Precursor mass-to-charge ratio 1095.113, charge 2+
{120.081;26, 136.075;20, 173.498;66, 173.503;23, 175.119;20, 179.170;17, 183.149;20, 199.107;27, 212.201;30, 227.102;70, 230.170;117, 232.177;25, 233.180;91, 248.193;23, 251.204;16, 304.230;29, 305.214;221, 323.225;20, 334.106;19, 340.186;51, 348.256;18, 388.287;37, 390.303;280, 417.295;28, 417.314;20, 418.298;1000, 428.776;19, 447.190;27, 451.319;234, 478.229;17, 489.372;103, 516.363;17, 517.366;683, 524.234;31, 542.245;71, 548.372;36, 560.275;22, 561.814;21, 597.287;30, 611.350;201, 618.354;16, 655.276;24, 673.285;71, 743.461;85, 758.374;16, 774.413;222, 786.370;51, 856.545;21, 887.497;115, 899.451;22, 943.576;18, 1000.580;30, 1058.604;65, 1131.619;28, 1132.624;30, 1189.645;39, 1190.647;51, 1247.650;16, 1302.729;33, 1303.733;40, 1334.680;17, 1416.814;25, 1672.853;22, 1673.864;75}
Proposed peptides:
1) [TMTpro]-LVPELSDMIIYC[Carbamidomethyl]K[TMTpro] | confident, 99%
PTMs: a TMTpro tag on the N-terminus, carbamidomethylation on C12 and a TMTpro tag on K13; Chemical formula: C87[13C]14H167N17[15N]4O27S2; Matched intensity: 78%; Cleavages seen: 11 of 12; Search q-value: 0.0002; Observed mass: 2188.211 Da
Ions assigned:
{120.081;26 "n/a", 136.075;20 "imm. Y", 173.498;66 "n/a", 173.503;23 "n/a", 175.119;20 "n/a", 179.170;17 "n/a", 183.149;20 "n/a", 199.107;27 "internal PE-CO", 212.201;30 "n/a", 227.102;70 "internal PE", 230.170;117 "n/a", 232.177;25 "n/a", 233.180;91 "n/a", 248.193;23 "n/a", 251.204;16 "n/a", 304.230;29 "n/a", 305.214;221 "tag ion", 323.225;20 "n/a", 334.106;19 "internal SDM", 340.186;51 "internal PEL", 348.256;18 "n/a", 388.287;37 "n/a", 390.303;280 "a1", 417.295;28 "n/a", 417.314;20 "n/a", 418.298;1000 "b1", 428.776;19 "n/a", 447.190;27 "internal LSDM", 451.319;234 "y1", 478.229;17 "n/a", 489.372;103 "a2", 516.363;17 "n/a", 517.366;683 "b2", 524.234;31 "n/a", 542.245;71 "internal PELSD", 548.372;36 "n/a", 560.275;22 "n/a", 561.814;21 "n/a", 597.287;30 "n/a", 611.350;201 "y2", 618.354;16 "n/a", 655.276;24 "n/a", 673.285;71 "internal PELSDM", 743.461;85 "b4", 758.374;16 "n/a", 774.413;222 "y3", 786.370;51 "n/a", 856.545;21 "b5", 887.497;115 "y4", 899.451;22 "n/a", 943.576;18 "b6", 1000.580;30 "y5", 1058.604;65 "b7", 1131.619;28 "y6", 1132.624;30 "y6 13C", 1189.645;39 "b8", 1190.647;51 "b8 13C", 1247.650;16 "n/a", 1302.729;33 "b9", 1303.733;40 "b9 13C", 1334.680;17 "n/a", 1416.814;25 "n/a", 1672.853;22 "y11", 1673.864;75 "n/a"}

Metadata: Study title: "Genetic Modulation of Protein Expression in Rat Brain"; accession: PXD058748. The origin of the sample is Rattus norvegicus. Sample conditions: material: whole brain. Protease used: trypsin. Setup: Orbitrap Fusion, HCD.